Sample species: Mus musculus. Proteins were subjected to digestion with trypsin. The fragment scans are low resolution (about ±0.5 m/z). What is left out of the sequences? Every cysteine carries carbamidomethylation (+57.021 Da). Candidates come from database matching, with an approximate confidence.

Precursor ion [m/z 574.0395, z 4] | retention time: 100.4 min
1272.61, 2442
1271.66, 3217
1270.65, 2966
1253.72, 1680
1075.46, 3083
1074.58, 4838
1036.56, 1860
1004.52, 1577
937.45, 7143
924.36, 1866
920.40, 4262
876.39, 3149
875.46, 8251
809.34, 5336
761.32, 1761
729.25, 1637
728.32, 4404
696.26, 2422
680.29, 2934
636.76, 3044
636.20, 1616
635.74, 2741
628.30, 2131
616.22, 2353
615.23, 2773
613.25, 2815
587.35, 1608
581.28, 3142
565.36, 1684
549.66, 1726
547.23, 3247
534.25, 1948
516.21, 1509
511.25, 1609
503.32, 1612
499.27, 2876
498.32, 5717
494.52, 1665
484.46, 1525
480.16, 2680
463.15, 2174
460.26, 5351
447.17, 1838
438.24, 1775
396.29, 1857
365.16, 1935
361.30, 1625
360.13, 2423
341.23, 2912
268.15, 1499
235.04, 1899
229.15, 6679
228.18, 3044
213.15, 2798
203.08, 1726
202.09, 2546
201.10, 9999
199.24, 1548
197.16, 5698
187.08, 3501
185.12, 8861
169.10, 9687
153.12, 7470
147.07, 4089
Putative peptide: VPMMSSVKYPVAQFDDHTLK
Conf.: confident, 99%
Other possibilities: -
Intensity explained: 32%
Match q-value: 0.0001
Order not fixed by the main ion series: V1-P2, M3-Y9, A12-Q13, T18-L19
Peak identities: 147.07 = y1, 169.10 = a2, 197.16 = b2, 361.30 = y3, 438.24 = y7^2+, 498.32 = y4, 587.35 = y10^2+, 613.25 = y5, 615.23 = b6-18, 635.74 = y11^2+, 728.32 = y6, 729.25 = y6 isotope, 875.46 = y7, 876.39 = y7 isotope, 1074.58 = y9, 1075.46 = y9 isotope, 1270.65 = y11